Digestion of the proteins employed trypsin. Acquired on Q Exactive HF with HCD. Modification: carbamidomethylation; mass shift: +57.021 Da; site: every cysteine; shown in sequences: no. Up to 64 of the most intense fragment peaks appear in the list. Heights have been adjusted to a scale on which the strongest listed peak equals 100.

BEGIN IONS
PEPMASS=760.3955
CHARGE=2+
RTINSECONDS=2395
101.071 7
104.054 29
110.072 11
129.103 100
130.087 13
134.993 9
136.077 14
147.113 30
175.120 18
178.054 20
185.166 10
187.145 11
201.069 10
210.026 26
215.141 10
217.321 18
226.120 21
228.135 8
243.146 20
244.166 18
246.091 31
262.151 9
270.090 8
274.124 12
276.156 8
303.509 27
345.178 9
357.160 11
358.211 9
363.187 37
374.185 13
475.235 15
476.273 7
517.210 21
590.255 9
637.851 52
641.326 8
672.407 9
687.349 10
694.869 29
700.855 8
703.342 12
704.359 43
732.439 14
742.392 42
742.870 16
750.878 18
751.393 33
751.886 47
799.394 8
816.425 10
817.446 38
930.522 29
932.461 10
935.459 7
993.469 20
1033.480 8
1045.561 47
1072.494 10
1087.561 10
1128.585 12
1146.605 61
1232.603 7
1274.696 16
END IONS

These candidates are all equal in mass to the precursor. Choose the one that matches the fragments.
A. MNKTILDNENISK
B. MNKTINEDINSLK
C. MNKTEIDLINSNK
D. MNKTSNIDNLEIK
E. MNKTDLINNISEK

The answer is E. Totals of matched b and y ions: 13 for A, 11 for B, 10 for C, 10 for D and 19 for E.

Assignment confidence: 0.99
What each peak is:
104.054: imm M
129.103: y1-H2O+
130.087: y1-NH3+
147.113: y1+
228.135: internal IN
243.146: internal NK
246.091: b2+
276.156: y2+
345.178: y3-H2O+
357.160: b3-NH3+
363.187: y3+
374.185: b3+
475.235: b4+
476.273: y4+
590.255: b5+
637.851: y11++
687.349: b12++
694.869: y12++
703.342: b6+
704.359: y6+
751.393: prec-H2O++
751.886: prec-NH3++
799.394: b7-NH3+
816.425: b7+
817.446: y7+
930.522: y8+
1045.561: y9+
1128.585: y10-H2O+
1146.605: y10+
1274.696: y11+